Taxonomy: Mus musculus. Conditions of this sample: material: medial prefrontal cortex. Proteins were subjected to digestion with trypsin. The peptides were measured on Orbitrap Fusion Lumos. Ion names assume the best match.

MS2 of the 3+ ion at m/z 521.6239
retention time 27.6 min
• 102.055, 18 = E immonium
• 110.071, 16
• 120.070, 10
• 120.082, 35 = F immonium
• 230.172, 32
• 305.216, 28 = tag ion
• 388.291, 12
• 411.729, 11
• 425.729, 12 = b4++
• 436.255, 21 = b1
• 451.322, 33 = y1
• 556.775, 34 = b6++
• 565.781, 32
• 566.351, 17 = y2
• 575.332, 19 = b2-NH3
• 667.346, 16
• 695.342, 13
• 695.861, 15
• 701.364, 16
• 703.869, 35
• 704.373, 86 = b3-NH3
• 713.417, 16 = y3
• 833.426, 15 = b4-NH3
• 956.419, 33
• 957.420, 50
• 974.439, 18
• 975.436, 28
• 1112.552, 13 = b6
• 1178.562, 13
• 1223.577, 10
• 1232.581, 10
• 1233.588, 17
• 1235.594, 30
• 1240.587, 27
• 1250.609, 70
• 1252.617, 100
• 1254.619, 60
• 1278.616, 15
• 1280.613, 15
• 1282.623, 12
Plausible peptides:
1) [TMTpro]-MREEFDK[TMTpro]	95%
Modifications: a TMTpro tag on the N-terminus and a TMTpro tag on K7
Chemical formula: C56[13C]14H113N13[15N]4O20S
Calculated monoisotopic mass: 1561.8420 Da
Precursor error: +5.1 ppm
Intensity explained: 33%
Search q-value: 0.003
Protein match: Cleavage and polyadenylation specificity factor subunit 5 (Nudt21, Q9CQF3)
Location: 67-73
Species: Mus musculus
Residues whose order the peaks leave open: R2-E4